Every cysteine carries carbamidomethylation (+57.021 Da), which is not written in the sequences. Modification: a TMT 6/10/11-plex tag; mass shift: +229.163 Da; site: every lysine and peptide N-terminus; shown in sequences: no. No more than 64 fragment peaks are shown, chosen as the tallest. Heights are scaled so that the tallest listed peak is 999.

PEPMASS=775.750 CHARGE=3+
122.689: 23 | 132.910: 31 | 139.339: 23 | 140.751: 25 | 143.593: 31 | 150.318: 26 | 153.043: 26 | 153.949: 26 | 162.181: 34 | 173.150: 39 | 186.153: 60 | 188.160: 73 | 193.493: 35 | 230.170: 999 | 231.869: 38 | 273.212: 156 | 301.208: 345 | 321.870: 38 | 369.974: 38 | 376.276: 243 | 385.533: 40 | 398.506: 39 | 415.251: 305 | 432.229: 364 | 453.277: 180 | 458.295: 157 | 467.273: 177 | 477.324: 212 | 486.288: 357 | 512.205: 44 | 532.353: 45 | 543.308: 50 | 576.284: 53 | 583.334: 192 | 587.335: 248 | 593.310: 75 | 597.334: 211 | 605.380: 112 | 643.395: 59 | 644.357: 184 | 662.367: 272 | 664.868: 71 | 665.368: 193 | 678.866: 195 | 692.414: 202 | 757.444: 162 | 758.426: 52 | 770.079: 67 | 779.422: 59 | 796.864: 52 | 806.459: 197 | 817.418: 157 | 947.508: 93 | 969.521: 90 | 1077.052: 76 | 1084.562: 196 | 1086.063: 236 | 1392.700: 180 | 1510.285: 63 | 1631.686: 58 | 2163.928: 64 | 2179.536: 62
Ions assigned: whole tag (230.170); y1 (376.276); b2 (432.229); b5++ (467.273); y2 (477.324); b4 (576.284); b7++ (597.334); y3 (605.380); b8++ (678.866); y4 (692.414); precursor-NH3+++ (770.079); y5 (806.459); b10++ (817.418); y12++ (947.508); y6 (969.521); y9 (1392.700)
Suggested sequence: SDSGKPYYYNSQTK
ID confidence: near certain, 99%
Molecular formula: C96[13C]12H164N21[15N]3O32
Theoretical neutral mass: 2324.2257 Da
Bonds covered: 10 of 13
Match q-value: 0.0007
Organism: Homo sapiens
Neutral mass: 2324.228 Da

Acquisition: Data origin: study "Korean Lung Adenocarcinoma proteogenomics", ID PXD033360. The sample under study is from Homo sapiens. Experimental condition: material: lung tissue; clinical group: never-smoker lung adenocarcinoma without EGFR or ALK alteration; extract: tryptic peptides, high-pH reversed-phase fraction, global proteome; fraction: 3. The peptides come from proteins digested with trypsin. Instrument: Q Exactive (fragmentation by HCD).